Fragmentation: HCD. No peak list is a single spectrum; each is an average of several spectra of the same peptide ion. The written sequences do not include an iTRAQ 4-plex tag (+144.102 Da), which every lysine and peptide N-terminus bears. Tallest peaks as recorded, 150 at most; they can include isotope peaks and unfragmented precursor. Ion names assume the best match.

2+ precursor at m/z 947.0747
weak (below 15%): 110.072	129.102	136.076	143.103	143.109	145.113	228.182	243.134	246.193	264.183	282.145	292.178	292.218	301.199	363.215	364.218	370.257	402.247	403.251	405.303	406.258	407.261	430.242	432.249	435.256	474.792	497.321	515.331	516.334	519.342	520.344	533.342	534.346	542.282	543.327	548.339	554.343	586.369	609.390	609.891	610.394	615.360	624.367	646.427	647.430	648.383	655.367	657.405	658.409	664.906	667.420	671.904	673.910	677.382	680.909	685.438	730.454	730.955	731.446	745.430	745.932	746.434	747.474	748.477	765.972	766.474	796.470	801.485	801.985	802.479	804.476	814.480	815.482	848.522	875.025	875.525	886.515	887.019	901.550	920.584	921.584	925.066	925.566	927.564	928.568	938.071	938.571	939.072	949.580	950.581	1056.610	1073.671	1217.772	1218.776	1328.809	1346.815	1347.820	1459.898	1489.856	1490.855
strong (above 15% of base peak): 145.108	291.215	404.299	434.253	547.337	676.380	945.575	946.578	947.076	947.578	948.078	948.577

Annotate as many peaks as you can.
y1 +K at 291.215; y2 +L at 404.299; y3 +E at 533.342; y4 +L at 646.427; y5 +T at 747.474; y6 +T at 848.522; y8 +KP at 1217.772; y8 2+ at 609.390; y9 +E at 1346.815; y9 2+ at 673.910; y10 +L at 1459.898; y10 2+ at 730.454; y11 2+ +A at 765.972; y12 2+ +A at 801.485; b1 +F at 292.178; b2 +A at 363.215; b3 +A at 434.253; b4 +L at 547.337; b5 +E at 676.380; b6 2+ +K at 474.792; b9 2+ +PTT at 624.367; b10 2+ +L at 680.909; b11 +E at 1489.856; b11 2+ at 745.430; y3-H2O at 515.331; y7-H2O at 927.564; y9-H2O at 1328.809; y9-H2O 2+ at 664.906; b9-H2O 2+ at 615.360; b10-H2O 2+ at 671.904; a1 at 264.183; a3 at 406.258; a4 at 519.342; a5 at 648.383; p-H2O 2+ at 938.071; p 2+ at 947.076; int(LE) at 243.134; int(KP) at 370.257; int(EK) at 402.247; int(PTTLE) at 542.282; int(ALEK) at 586.369; int(PTTLEL) at 655.367; whole tag at 145.108; y1 iso1 at 292.218; b2 iso1 at 364.218; int(EK) iso1 at 403.251; y2 iso1 at 405.303; a3 iso1 at 407.261; b3 iso1 at 435.256; y3-H2O iso1 at 516.334; a4 iso1 at 520.344; y3 iso1 at 534.346; b4 iso1 at 548.339; y8 2+ iso1 at 609.891; y8 2+ iso2 at 610.394; y4 iso1 at 647.430; b5 iso1 at 677.382; y10 2+ iso1 at 730.955; y10 2+ iso2 at 731.446; b11 2+ iso1 at 745.932; b11 2+ iso2 at 746.434; y5 iso1 at 748.477; y11 2+ iso1 at 766.474; y12 2+ iso1 at 801.985; y12 2+ iso2 at 802.479; y7-H2O iso1 at 928.568; p-H2O 2+ iso1 at 938.571; p-H2O 2+ iso2 at 939.072; p 2+ iso1 at 947.578; p 2+ iso2 at 948.078; p 2+ iso3 at 948.577; y8 iso1 at 1218.776; y9 iso1 at 1347.820; b11 iso1 at 1490.855

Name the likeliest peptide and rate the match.
FAALEKPTTLELK
Est. probability: 99%

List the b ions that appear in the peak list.
b1, b2, b3, b4, b5, b6, b9, b10 and b11.

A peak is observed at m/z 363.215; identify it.
Peak at m/z 363.215, assigned b2: the first 2 residues (FA), charge 1+.

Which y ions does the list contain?
y1, y2, y3, y4, y5, y6, y8, y9, y10, y11 and y12.